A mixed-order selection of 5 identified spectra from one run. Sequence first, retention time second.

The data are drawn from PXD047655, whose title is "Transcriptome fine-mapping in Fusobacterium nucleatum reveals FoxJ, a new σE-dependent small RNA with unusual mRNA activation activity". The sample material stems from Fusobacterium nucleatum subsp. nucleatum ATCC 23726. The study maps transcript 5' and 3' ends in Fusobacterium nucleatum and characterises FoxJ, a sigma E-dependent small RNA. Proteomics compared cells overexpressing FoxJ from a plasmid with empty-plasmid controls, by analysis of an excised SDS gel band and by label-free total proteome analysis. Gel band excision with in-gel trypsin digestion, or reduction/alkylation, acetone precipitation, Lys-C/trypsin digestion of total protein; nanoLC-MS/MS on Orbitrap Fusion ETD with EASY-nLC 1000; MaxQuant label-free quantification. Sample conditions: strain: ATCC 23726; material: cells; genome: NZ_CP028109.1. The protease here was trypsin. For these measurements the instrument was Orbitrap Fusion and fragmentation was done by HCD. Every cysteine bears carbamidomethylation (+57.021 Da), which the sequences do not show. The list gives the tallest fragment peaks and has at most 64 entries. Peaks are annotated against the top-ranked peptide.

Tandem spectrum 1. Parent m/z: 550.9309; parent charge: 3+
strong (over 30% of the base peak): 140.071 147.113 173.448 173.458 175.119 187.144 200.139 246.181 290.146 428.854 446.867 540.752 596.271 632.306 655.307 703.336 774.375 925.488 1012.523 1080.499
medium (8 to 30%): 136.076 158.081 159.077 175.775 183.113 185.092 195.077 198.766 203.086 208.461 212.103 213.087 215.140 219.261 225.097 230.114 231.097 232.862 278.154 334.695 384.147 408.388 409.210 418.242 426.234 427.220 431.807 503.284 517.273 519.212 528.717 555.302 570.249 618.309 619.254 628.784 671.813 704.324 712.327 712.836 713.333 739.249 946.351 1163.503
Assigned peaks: 175.119 y1+ +R; 290.146 y2+ +N(+0.98); 418.242 y3+ +K; 555.302 y4+ +H; 278.154 y4++; 334.695 y5++ +I; 925.488 y8+ +GAE; 1012.523 y9+ +S; 712.327 y13++; 200.139 a2+
Plausible peptides:
1. NLCGGHSGAEIHKN(+0.98)R	almost certain, 99%
Eluted at 26.9 min

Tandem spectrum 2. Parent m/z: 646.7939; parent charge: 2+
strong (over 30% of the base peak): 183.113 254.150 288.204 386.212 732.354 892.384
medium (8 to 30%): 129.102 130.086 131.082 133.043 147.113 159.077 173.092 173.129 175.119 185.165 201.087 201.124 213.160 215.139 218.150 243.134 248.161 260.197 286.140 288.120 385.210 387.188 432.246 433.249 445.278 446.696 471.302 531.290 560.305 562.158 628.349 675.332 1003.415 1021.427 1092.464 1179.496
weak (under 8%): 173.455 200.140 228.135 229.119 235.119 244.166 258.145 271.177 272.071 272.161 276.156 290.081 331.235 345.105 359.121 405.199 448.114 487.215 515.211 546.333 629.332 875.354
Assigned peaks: 147.113 y1+ +K; 218.150 y2+ +A; 331.235 y3+ +I; 445.278 y4+ +N; 560.305 y5+ +D; 675.332 y6+ +N(+0.98); 732.354 y7+ +G; 892.384 y8+ +C; 446.696 y8++; 1021.427 y9+ +E; 1092.464 y10+ +A; 1179.496 y11+ +S; 201.124 b2+ +LS; 272.161 b3+ +A; 129.102 y1-H2O+; 130.086 y1-NH3+; 200.140 y2-H2O+; 875.354 y8-NH3+; 1003.415 y9-H2O+; 183.113 b2-H2O+; 254.150 b3-H2O+; 173.129 a2+; 244.166 a3+; 131.082 internal-SA-CO; 159.077 internal-SA; 173.092 internal-AE-CO; 201.087 internal-AE; 228.135 internal-NI; 272.071 internal-EC-H2O; 288.120 internal-SAE; 290.081 internal-EC; 345.105 internal-N(+0.98)DN; 448.114 internal-CGN(+0.98)D; 133.043 immonium C(cam)
Plausible peptides:
1. LSAECGN(+0.98)DNIAK	almost certain, 98%
Eluted at 39.1 min

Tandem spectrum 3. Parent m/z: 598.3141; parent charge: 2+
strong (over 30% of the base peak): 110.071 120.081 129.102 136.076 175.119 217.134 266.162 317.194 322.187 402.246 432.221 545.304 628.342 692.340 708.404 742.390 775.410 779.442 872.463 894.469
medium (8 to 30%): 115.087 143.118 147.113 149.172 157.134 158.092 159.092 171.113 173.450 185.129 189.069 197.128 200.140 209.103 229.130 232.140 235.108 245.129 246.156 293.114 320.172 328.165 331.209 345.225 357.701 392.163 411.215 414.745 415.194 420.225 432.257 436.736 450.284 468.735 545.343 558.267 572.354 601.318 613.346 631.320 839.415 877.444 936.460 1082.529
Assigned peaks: 175.119 y1+ +R; 246.156 y2+ +A; 345.225 y3+ +V; 432.257 y4+ +S; 545.343 y5+ +L; 708.404 y6+ +Y; 779.442 y7+ +A; 894.469 y8+ +N(+0.98); 1082.529 y10+ +GM; 171.113 b2+ +LG; 158.092 y1-NH3+; 229.130 y2-NH3+; 877.444 y8-NH3+; 143.118 a2+; 136.076 immonium Y
Plausible peptides:
1. LGMN(+0.98)AYLSVAR	almost certain, 99%
Eluted at 77.4 min

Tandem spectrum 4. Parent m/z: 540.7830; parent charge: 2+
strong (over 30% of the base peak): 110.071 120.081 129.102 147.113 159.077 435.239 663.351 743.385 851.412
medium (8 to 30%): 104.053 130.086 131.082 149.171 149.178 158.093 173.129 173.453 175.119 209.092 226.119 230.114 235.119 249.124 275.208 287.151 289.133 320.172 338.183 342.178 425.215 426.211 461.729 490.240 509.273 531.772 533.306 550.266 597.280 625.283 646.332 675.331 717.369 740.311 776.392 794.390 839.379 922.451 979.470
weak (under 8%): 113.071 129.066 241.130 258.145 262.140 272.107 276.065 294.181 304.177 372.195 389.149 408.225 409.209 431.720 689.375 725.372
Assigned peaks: 147.113 y1+ +K; 294.181 y2+ +F; 408.225 y3+ +N; 509.273 y4+ +T; 646.332 y5+ +H; 743.385 y6+ +P; 372.195 y6++; 338.183 b3+ +SIH; 435.239 b4+ +P; 129.102 y1-H2O+; 130.086 y1-NH3+; 725.372 y6-H2O+; 431.720 y7-H2O++; 320.172 b3-H2O+; 173.129 a2+; 597.280 internal-PHTNF; 110.071 immonium H; 120.081 immonium F
Plausible peptides:
1. SIHPHTNFK	almost certain, 99%
Eluted at 32.6 min

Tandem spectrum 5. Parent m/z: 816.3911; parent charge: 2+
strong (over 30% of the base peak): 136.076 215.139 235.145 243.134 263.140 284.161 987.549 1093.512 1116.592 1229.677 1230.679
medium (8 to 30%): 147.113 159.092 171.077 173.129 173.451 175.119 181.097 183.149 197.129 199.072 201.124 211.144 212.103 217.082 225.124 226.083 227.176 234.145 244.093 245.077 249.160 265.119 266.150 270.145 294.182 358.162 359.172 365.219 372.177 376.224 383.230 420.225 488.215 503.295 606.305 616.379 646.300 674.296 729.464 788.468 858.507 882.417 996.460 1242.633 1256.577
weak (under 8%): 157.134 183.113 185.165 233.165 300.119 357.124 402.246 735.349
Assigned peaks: 147.113 y1+ +K; 234.145 y2+ +S; 420.225 y3+ +W; 606.305 y4+ +W; 735.349 y5+ +E; 882.417 y6+ +F; 996.460 y7+ +N; 1093.512 y8+ +P; 1256.577 y9+ +Y; 263.140 b2+ +YV; 376.224 b3+ +I; 235.145 a2+; 359.172 internal-PNF; 488.215 internal-PNFE; 674.296 internal-PNFEW; 136.076 immonium Y; 159.092 immonium W
Plausible peptides:
1. YVIYPNFEWWSK	highly likely, 90%
Eluted at 114.6 min